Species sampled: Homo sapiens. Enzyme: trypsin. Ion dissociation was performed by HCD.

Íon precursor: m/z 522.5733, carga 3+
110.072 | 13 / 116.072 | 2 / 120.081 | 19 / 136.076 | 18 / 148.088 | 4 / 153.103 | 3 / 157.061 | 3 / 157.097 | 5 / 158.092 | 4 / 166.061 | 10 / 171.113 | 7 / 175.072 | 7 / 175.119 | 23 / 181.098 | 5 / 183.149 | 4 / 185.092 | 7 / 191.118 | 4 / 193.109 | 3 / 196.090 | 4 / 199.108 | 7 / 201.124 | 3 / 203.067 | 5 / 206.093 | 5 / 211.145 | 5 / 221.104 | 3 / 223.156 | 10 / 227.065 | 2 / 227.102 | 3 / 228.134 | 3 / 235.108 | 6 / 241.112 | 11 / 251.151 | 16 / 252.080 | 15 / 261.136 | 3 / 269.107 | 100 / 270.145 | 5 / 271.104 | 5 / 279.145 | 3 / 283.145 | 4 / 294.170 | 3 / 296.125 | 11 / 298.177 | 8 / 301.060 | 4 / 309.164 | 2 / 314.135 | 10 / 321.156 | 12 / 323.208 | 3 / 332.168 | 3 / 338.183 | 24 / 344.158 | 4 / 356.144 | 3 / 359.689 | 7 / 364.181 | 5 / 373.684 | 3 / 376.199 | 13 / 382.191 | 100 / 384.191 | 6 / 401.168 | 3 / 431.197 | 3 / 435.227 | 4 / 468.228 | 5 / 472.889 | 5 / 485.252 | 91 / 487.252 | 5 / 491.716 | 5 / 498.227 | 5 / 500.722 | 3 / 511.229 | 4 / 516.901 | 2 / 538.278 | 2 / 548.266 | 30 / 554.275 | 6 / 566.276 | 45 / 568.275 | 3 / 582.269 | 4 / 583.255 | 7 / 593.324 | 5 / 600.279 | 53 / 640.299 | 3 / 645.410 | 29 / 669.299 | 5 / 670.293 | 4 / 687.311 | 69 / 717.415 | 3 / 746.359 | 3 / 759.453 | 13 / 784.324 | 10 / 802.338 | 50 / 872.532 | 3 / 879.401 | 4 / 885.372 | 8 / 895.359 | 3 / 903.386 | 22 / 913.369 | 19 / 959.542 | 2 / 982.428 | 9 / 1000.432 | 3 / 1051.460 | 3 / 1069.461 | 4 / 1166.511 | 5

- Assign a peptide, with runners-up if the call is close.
  MHLPSPTDSN[Deamidated]FYR
Confidence in the match: 0.99

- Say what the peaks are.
  imm(H) (110.072); imm(F) (120.081); imm(Y) (136.076); PS-CO internal (157.097); y1-NH3 (158.092); PT-CO internal (171.113); DS-CO internal (175.072); y1 (175.119); PT-H2O internal (181.098); LP-CO internal (183.149); PS internal (185.092); PT internal (199.108); DS internal (203.067); LP internal (211.145); HL-CO internal (223.156); a2 (241.112); HL internal (251.151); b2 (269.107); PTD-H2O internal (296.125); LPS internal (298.177); PTD internal (314.135); y2-NH3 (321.156); b6++ (332.168); y2 (338.183); y5++ (344.158); b3-H2O (364.181); b7-H2O++ (373.684); b3 (382.191); SPTD internal (401.168); b8-H2O++ (431.197); y3-NH3 (468.228); y3 (485.252); y8-H2O++ (491.716); y8++ (500.722); p-NH3+++ (516.901); a5 (538.278); b5-H2O (548.266); b5 (566.276); y4-H2O (582.269); y4-NH3 (583.255); y4 (600.279); y11-H2O++ (640.299); y5-H2O (669.299); y5 (687.311); b7-H2O (746.359); y6-H2O (784.324); y6 (802.338); b8 (879.401); y7-H2O (885.372); y7 (903.386); y8-H2O (982.428); y8 (1000.432); y9-H2O (1069.461); y10-H2O (1166.511)

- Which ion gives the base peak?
  m/z 269.107 is due to b2, that is, the first 2 residues (MH), charge 1+.